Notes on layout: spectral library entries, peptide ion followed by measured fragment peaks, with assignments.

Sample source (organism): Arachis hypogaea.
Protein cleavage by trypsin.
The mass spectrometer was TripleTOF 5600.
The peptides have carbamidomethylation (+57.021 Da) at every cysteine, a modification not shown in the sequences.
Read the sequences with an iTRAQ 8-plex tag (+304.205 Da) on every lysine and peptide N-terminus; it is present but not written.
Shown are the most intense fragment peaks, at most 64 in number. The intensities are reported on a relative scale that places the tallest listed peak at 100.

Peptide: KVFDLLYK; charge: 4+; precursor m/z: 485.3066
110.07	3	?
129.10	2	?
130.09	2	?
136.08	38	Imm-Y
139.09	3	?
141.10	6	?
143.10	7	?
145.11	6	?
147.11	7	?
149.11	2	?
157.10	2	?
159.10	3	?
163.11	2	?
165.12	3	?
201.12	2	?
201.18	28	?
203.18	2	?
203.19	8	?
205.19	5	?
215.12	4	?
219.19	17	?
221.19	7	?
223.20	5	?
233.13	3	?
263.11	6	int. FD
305.21	14	cleaved tag
322.23	4	?
362.17	3	int. VFD
368.76	4	?
396.20	2	?
418.78	4	?
418.79	13	b2++
433.29	2	?
451.32	48	y1+
452.33	2	y1+ M+1
492.32	4	b3++
517.31	2	?
519.33	4	?
549.34	12	?
574.39	2	?
592.39	4	?
595.40	2	?
613.39	2	?
614.38	31	y2+
614.38	4	?
615.40	3	?
709.52	3	a1+
727.47	4	y3+
737.51	33	b1+
794.45	8	?
794.48	9	?
794.50	3	?
808.58	6	a2+
837.57	3	?
880.49	5	?
880.49	2	?
955.63	3	a3+
983.68	3	?
1098.67	100	b4+
1211.74	18	b5+
1211.81	3	?
1212.78	2	?
1296.86	2	a6+
1324.84	4	b6+
Probability: 0.99

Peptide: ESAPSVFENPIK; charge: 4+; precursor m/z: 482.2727
136.08	16	?
138.04	8	?
143.10	11	?
145.11	15	?
147.11	7	?
167.08	12	?
183.15	17	?
185.09	11	?
201.11	8	?
201.18	33	?
203.18	11	?
219.19	28	?
221.20	8	?
266.15	12	int. PSV-H2O
277.12	20	?
284.15	9	int. PSV
305.20	9	?
305.21	16	?
305.21	6	cleaved tag
391.17	9	?
404.29	7	?
406.26	6	a1+
418.29	8	?
418.31	6	?
420.24	7	?
433.25	6	?
434.24	27	?
434.26	22	b1+
451.29	11	?
451.32	100	y1+
452.28	10	?
452.31	8	?
452.34	7	?
461.30	7	?
503.26	25	?
503.28	32	b2-H2O+
503.30	7	?
509.30	9	?
509.32	8	?
521.29	37	b2+
542.26	8	?
546.32	6	?
547.31	6	?
560.27	9	int. PSVFE
564.32	7	a3+
564.39	16	y2+
564.42	6	?
574.32	14	b3-H2O+
592.32	34	b3+
593.31	7	?
657.31	7	?
661.45	21	y3+
674.32	16	int. PSVFEN
737.40	7	?
758.39	19	?
758.41	7	b5-H2O+
758.43	7	?
776.41	7	b5+
776.42	7	?
866.45	6	?
875.45	10	?
875.48	20	b6+
1003.54	6	?
1022.54	7	b7+
Probability: 0.99

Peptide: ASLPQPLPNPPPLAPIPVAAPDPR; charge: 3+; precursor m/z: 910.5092
143.10	11	?
145.11	8	?
175.12	18	y1+
183.15	9	?
186.08	7	?
201.18	19	?
212.10	8	int. PN
219.20	11	?
221.19	8	?
226.13	8	?
255.09	8	?
272.17	100	y2+
282.18	10	int. PLA
304.16	6	?
305.21	15	?
376.25	15	b1+
379.23	8	?
404.30	5	?
420.25	7	?
422.23	6	?
436.26	7	int. LPQP
445.27	11	b2-H2O+
451.31	24	?
463.28	15	b2+
467.22	5	y4-NH3+
476.29	7	int. PPPLA
510.28	6	?
519.34	12	?
548.38	9	a3+
558.34	10	?
558.37	8	b3-H2O+
575.35	6	?
576.34	7	?
576.37	27	b3+
618.40	8	?
646.42	5	?
647.43	7	?
686.42	6	?
731.51	7	?
754.45	5	y15++
754.93	5	?
773.46	5	?
801.47	33	b5+
801.50	12	?
822.46	10	y8+
862.47	12	?
892.49	6	?
1009.52	5	?
1011.59	10	?
1011.61	9	b7+
1011.63	5	?
1032.57	19	y10+
1032.62	7	?
1139.67	8	?
1140.62	6	?
1140.69	5	?
1175.62	7	?
1222.71	12	b9+
1236.72	7	?
1237.71	10	?
1313.76	10	y13+
1314.73	10	?
1410.84	10	y14+
1411.79	6	?
Probability: 0.99

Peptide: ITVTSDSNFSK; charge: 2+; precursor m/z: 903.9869
141.09	13	?
143.10	42	?
145.10	11	?
145.11	16	?
147.11	22	?
149.12	11	?
163.11	10	?
201.19	35	?
203.18	20	?
205.19	19	?
219.19	49	?
221.19	12	?
223.21	14	?
304.23	9	?
305.21	35	?
305.22	11	?
320.17	9	?
417.29	12	?
418.29	100	b1+
418.31	67	?
451.32	36	y1+
475.32	12	?
501.32	22	?
501.34	14	b2-H2O+
519.33	16	?
519.35	44	b2+
538.35	24	y2+
538.37	11	?
600.39	19	?
600.42	10	b3-H2O+
618.41	46	b3+
685.43	10	y3+
701.44	9	b4-H2O+
719.47	35	b4+
799.45	18	y4+
885.39	8	?
886.50	31	y5+
886.53	11	?
894.98	11	p-H2O++
895.03	9	?
895.48	20	p-NH3++
896.00	13	?
921.50	22	?
921.53	19	b6+
921.55	12	?
1001.52	10	y6+
1088.51	9	?
1088.55	24	y7+
1088.57	24	?
1122.59	21	b8+
1123.57	10	?
1189.56	17	?
1189.62	29	y8+
1190.59	20	?
1269.63	13	b9+
1288.66	14	y9+
1338.67	8	b10-H2O+
1356.66	8	b10+
1371.69	10	y10-H2O+
1389.66	9	?
1389.69	33	?
1389.72	40	y10+
1389.77	19	?
1485.80	8	?
Probability: 0.99

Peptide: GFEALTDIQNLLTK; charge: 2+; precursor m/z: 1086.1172
141.10	12	?
143.11	8	?
163.11	14	?
186.10	8	?
201.18	20	?
204.09	10	?
215.13	11	?
219.19	20	?
221.20	8	?
223.20	8	?
255.09	17	?
259.10	21	?
286.15	9	?
299.16	8	?
304.17	9	?
305.21	14	cleaved tag
362.23	11	b1+
366.14	8	?
451.31	43	y1+
481.30	9	a2+
484.23	13	?
509.22	10	?
513.24	8	?
538.34	8	?
552.36	31	y2+
568.23	8	?
592.33	8	?
598.31	9	?
610.32	9	a3+
638.33	17	b3+
638.36	13	?
639.32	8	?
659.32	8	?
669.35	9	?
681.41	11	?
709.37	9	b4+
709.40	15	?
778.50	8	y4+
822.45	21	b5+
879.51	8	?
898.46	9	?
923.51	12	b6+
951.53	8	?
1009.53	8	?
1020.64	18	y6+
1028.58	8	?
1038.52	12	?
1038.55	12	b7+
1038.58	9	?
1039.57	12	?
1052.43	11	?
1054.15	8	?
1068.60	8	?
1077.61	12	p-NH3++
1084.50	14	?
1133.71	14	y7+
1150.49	8	?
1151.63	11	b8+
1152.61	8	?
1248.73	14	y8+
1349.82	8	y9+
1350.80	8	y9+ M+1
1393.74	14	b10+
2171.30	100	?
Probability: 0.99

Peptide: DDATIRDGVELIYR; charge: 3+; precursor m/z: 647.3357
110.07	18	?
132.08	13	?
136.08	46	Imm-Y
141.10	15	?
143.10	24	?
145.11	13	?
161.11	13	?
163.11	29	?
172.12	100	?
175.12	30	y1+
185.09	16	?
187.08	14	?
189.12	15	?
201.18	39	?
201.19	14	?
203.18	22	?
219.19	32	?
255.09	13	?
259.09	20	?
272.18	24	?
305.21	13	cleaved tag
317.18	16	?
319.18	10	?
321.16	23	y2-NH3+
323.22	13	?
369.21	10	?
376.25	11	?
383.20	10	?
418.30	13	?
420.24	22	b1+
433.26	15	?
434.25	9	y3-NH3+
434.27	16	?
451.31	31	?
475.31	15	?
507.25	11	a2+
508.33	12	?
520.32	9	?
535.25	28	?
535.27	26	b2+
564.34	22	y4+
606.30	24	b3+
618.41	12	?
619.34	9	?
688.85	11	b10++
689.34	25	b4-H2O+
693.39	20	y5+
703.88	11	?
707.34	11	b4+
760.92	12	y13++
802.44	9	b5-H2O+
819.41	12	?
849.47	37	y7+
899.46	20	?
929.47	10	?
955.53	12	?
964.52	23	y8+
1103.62	11	y9-NH3+
1247.64	13	b9+
1405.77	19	y12+
1489.78	14	b11+
1521.81	17	?
1778.92	10	?
1940.00	69	?
Probability: 0.99